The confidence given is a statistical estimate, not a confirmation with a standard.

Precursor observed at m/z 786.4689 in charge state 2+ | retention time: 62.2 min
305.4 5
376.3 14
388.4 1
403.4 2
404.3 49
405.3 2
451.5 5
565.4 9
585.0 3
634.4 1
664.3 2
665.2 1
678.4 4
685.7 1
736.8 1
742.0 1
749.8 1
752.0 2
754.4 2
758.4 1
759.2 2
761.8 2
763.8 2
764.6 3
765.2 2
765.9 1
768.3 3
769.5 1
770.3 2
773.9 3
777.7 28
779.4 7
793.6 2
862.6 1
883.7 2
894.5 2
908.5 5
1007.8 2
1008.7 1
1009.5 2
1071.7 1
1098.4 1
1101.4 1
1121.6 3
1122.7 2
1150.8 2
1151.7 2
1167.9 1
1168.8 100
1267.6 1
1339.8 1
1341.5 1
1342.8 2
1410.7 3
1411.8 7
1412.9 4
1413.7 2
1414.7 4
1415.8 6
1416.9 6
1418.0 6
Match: (tmtpro)-VPYETLNK(tmtpro) (very strong)
Formula: C60[13C]14H120N12[15N]4O20 | Monoisotopic mass: 1570.9216 Da | Mass error: +1.1 ppm | Explained intensity: 72% | Backbone bonds with an ion: 6 of 7 | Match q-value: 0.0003 | Protein: E3 ubiquitin-protein transferase MAEA (MAEA, Q7L5Y9) | Species: Homo sapiens
Marked peaks:
- 451.5: y1
- 565.4: y2
- 678.4: y3
- 779.4: y4
- 908.5: y5
- 1168.8: y7
- 585.0: y7++
- 404.3: b1
- 664.3: b3
- 793.6: b4
- 1007.8: b6
- 1121.6: b7
- 1151.7: y7-NH3
- 376.3: a1
- 777.7: prec-H2O++
- 405.3: b1 iso1
- 1008.7: b6 iso1
- 1122.7: b7 iso1

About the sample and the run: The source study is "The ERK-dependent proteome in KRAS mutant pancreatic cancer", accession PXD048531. In terms of species, the sample is from Homo sapiens. Urea lysis, reduction/alkylation, LysC/trypsin digestion, TMTpro 16-plex labelling, high-pH RP fractionation (24 proteome fractions; Fe-NTA then TiO2 phosphoenrichment), nanoLC C18 120 min on Orbitrap Fusion Lumos, SPS-MS3 for proteome, HCD MS2 for phosphoproteome. Experimental condition: material: cultured cells; health: pancreatic ductal adenocarcinoma (KRAS mutant); extract: total peptides (global proteome); multiplexed conditions: SCH772984 1 uM vs vehicle (DMSO), 1 h and 24 h; fraction: 8. Cleavage enzyme: trypsin. Spectra were recorded on Orbitrap Fusion Lumos using CID fragmentation. Fragments were measured at unit resolution, so match them within 0.5 m/z.